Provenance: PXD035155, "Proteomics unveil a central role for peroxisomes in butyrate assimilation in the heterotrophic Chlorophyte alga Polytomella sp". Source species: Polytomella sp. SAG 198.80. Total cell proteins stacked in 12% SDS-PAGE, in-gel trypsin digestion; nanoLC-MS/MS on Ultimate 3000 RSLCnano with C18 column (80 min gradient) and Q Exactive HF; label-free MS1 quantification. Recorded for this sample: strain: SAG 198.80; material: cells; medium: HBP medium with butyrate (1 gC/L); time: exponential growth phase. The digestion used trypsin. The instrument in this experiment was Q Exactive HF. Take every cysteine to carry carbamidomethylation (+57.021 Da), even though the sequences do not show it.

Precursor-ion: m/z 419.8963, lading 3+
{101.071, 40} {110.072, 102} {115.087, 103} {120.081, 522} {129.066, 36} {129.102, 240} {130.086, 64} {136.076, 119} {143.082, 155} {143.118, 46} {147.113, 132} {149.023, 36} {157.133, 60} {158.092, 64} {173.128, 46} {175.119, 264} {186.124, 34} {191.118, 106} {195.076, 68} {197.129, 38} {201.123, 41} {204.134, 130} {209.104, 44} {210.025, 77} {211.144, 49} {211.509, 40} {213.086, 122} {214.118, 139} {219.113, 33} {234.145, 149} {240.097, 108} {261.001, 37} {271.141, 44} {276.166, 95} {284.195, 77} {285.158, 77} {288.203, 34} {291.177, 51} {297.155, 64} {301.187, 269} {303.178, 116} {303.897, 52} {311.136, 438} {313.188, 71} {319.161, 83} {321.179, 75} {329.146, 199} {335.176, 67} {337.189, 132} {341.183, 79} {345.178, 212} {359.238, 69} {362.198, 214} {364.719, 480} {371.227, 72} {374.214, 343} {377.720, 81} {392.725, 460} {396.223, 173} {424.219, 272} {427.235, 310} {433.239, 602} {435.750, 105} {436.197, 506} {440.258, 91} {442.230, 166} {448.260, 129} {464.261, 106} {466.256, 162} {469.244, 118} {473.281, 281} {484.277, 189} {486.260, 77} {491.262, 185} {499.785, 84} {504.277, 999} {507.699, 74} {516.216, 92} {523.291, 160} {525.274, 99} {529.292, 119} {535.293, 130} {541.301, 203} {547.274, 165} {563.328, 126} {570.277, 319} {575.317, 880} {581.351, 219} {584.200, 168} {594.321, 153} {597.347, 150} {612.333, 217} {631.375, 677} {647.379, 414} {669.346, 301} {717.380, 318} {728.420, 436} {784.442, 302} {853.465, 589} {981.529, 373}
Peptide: EQALVAAAAAQSK
Confidence: almost certain
Modifications: none
Precursor mass error: -4.3 ppm
Intensity explained: 34%
Bond coverage: 10 of 12
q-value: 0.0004
From protein: MICOS complex subunit MIC60 (PPAR00522_LOCUS6704, A0A7S0URZ6)
Ion assignments: 101.071 [Q immonium] | 129.102 [y1-H2O] | 130.086 [y1-NH3] | 147.113 [y1] | 214.118 [AAA internal] | 234.145 [y2] | 240.097 [b2-H2O] | 271.141 [AAQ internal] | 284.195 [ALV internal] | 285.158 [AAAA internal] | 311.136 [b3-H2O] | 313.188 [QAL internal] | 329.146 [b3] | 345.178 [y3-NH3] | 362.198 [y3] | 424.219 [b4-H2O] | 433.239 [y4] | 442.230 [b4] | 486.260 [y5-H2O] | 504.277 [y5] | 523.291 [b5-H2O] | 541.301 [b5] | 575.317 [y6] | 594.321 [b6-H2O] | 612.333 [b6] | 717.380 [y8]